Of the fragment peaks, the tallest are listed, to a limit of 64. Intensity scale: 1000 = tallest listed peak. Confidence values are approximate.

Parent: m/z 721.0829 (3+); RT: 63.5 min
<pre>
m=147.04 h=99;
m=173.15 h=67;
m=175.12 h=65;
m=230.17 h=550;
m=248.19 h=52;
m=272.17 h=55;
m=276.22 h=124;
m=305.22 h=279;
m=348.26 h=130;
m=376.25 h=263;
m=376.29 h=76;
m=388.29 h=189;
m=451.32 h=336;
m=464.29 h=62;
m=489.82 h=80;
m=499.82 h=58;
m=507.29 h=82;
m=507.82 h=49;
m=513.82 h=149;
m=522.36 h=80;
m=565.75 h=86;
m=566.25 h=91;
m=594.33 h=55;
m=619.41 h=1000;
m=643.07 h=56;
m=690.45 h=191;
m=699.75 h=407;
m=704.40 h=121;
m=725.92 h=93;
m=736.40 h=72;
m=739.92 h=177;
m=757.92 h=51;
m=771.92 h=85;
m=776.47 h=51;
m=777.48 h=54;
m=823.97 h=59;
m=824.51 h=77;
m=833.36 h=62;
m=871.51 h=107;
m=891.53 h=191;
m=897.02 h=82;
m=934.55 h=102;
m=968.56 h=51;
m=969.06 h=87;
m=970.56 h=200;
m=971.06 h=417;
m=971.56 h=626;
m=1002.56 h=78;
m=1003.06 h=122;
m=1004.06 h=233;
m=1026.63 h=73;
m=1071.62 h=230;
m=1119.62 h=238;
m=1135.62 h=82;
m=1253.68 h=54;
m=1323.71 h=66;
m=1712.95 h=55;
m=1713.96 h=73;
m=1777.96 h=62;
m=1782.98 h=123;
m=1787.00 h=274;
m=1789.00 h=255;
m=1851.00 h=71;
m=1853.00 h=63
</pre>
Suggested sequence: (tmtpro)-AMSK(tmtpro)PM(ox)GGSAPAK(tmtpro)
How sure: near certain, 99%
Competing matches: none
Chemical formula: C75[13C]21H164N18[15N]6O26S2
Calculated mass: 2160.2217 Da
Precursor error: +2.4 ppm
Bond coverage: 10 of 12
Taxon: Mus musculus
Precursor neutral mass: 2160.227 Da
Peak assignments:
305.22 whole tag
348.26 a1
376.25 b1
451.32 y1
507.29 b2
513.82 b4²⁺
522.36 y2
594.33 b3
619.41 y3
690.45 y4
699.75 p-CH4SO³⁺
736.40 b9²⁺
771.92 b10²⁺
777.48 y5
891.53 y7
1026.63 b4
1071.62 y9-CH4SO
1135.62 y9

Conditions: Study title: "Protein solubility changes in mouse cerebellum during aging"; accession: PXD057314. Sample organism: Mus musculus. Recorded for this sample: run type: fraction series; material: cerebellum; fraction: 30. Peptides were generated by digestion with trypsin. Instrument: Orbitrap Exploris 480; fragmentation: HCD.